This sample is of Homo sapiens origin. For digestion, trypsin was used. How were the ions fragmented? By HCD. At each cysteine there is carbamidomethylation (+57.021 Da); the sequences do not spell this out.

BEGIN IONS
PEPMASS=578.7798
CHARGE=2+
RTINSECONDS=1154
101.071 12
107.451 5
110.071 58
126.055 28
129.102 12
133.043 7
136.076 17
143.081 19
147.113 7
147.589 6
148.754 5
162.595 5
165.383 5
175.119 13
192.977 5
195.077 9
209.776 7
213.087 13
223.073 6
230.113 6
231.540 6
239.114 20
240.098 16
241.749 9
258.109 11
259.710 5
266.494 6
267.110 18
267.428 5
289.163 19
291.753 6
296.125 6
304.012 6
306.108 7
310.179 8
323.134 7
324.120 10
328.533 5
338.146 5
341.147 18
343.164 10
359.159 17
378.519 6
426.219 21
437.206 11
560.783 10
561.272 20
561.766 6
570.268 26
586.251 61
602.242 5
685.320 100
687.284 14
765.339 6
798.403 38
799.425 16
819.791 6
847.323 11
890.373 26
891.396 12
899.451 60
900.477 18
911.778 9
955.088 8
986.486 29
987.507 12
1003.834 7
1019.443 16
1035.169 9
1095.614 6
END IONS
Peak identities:
685.32	y5
586.25	y4
899.45	y7
110.07	H immonium
798.40	y6
986.49	y8
570.27	p-NH3^2
426.22	y3
289.16	y2
143.08	a1
341.15	b3-H2O
359.16	b3
240.10	b2-H2O
175.12	y1
101.07	Q immonium
258.11	b2
343.16	y5^2
133.04	C(cam) immonium
230.11	a2
Shortlist:
#1 (ac)-QSTIVCHNR	0.99
Modifications: acetylation on the N-terminus
Formula: C46H77N17O16S
Calculated mass: 1155.5455 Da
Precursor mass error: -0.4 ppm
Source protein: DNA damage-binding protein 1 (DDB1, Q16531)
Position in protein: 255-263
Organism: Homo sapiens